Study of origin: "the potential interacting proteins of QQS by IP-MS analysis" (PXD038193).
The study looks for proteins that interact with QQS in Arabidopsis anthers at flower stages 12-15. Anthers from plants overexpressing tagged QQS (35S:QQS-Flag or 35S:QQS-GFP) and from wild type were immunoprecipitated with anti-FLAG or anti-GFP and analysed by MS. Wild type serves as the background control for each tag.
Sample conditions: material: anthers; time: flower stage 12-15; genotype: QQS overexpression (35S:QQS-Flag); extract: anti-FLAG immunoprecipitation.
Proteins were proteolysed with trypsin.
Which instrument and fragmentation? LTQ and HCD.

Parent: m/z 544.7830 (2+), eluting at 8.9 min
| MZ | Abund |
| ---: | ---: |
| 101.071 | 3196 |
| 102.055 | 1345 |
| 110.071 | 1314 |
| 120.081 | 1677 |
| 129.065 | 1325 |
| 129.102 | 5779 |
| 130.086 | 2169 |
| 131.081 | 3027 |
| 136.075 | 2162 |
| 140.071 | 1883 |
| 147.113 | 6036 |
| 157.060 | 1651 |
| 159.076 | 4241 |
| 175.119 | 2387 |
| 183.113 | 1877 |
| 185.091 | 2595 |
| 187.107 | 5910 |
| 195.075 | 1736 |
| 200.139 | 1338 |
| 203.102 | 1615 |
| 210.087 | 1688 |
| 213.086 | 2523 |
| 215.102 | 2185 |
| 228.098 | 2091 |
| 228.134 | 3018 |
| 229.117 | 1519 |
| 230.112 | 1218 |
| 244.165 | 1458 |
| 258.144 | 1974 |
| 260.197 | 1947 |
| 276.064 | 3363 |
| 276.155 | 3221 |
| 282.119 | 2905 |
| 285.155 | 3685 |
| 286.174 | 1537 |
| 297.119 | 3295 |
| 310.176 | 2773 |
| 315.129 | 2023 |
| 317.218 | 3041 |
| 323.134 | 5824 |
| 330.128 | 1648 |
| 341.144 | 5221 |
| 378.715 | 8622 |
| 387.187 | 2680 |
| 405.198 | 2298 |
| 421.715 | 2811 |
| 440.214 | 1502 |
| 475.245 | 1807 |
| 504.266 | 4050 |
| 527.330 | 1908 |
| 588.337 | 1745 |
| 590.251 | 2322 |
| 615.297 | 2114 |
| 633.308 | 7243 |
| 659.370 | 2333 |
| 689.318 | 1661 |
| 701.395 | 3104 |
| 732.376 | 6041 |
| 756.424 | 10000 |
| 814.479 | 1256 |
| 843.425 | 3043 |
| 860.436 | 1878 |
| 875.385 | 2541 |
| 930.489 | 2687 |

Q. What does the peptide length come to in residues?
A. 12 residues.

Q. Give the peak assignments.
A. 147.113 y1 +K | 244.165 y2 +P | 475.245 y5 +SSG | 588.337 y6 +L | 659.370 y7 +A | 756.424 y8 +P | 378.715 y8^2 | 930.489 y10 +SS | 159.076 b2 +AS | 129.102 y1-H2O | 130.086 y1-NH3 | 228.098 b3-H2O | 315.129 b4-H2O | 131.081 a2

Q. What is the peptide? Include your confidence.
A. ASSSPALSSGPK
Est. probability: 0.99
Runners-up: none in contention

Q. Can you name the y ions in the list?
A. y1, y2, y5, y6, y7, y8 and y10.

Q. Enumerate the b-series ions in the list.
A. b2.